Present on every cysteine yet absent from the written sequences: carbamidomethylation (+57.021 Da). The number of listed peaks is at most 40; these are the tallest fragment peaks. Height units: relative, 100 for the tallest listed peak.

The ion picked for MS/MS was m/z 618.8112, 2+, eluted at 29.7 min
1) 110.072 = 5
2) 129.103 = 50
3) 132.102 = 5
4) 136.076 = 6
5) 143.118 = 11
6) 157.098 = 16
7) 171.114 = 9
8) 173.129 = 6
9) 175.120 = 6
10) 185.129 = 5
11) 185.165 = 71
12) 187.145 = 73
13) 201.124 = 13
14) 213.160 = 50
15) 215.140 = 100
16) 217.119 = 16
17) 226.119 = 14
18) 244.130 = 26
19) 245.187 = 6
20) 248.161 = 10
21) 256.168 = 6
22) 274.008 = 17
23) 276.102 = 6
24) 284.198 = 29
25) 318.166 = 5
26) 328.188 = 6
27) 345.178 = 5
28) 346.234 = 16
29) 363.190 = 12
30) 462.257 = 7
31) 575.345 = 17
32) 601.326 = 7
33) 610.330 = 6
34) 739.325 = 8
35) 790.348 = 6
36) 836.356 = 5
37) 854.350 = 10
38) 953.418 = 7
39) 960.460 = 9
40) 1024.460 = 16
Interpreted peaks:
m/z 739.325: y7
m/z 854.350: y8 +D
m/z 953.418: y9 +V
m/z 1024.460: y10 +A
m/z 213.160: b2 +VI
m/z 284.198: b3 +A
m/z 836.356: y8-18
m/z 960.460: y10-64
m/z 185.165: a2
m/z 345.178: internal-SEK
Best hit: VIAVDGSEKM[Oxidation]TA (confidence 80%)

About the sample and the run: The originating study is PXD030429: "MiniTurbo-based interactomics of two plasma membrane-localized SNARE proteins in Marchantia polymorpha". Species of origin: Marchantia polymorpha. The study sets up miniTurbo-based proximity biotin labelling in the liverwort Marchantia polymorpha, using the plasma membrane SNARE proteins MpSYP12A and MpSYP13B as baits. Streptavidin pulldowns are compared with a Myc co-immunoprecipitation approach to identify candidate interactors of each SNARE. Streptavidin or Myc-Trap pulldown, on-bead trypsin digestion, stage-tip desalting; nanoLC C18 (EASY-nLC) coupled to Q Exactive (Plus), DDA Top10/Top15 HCD. Digested with trypsin. Measured on Q Exactive (HCD).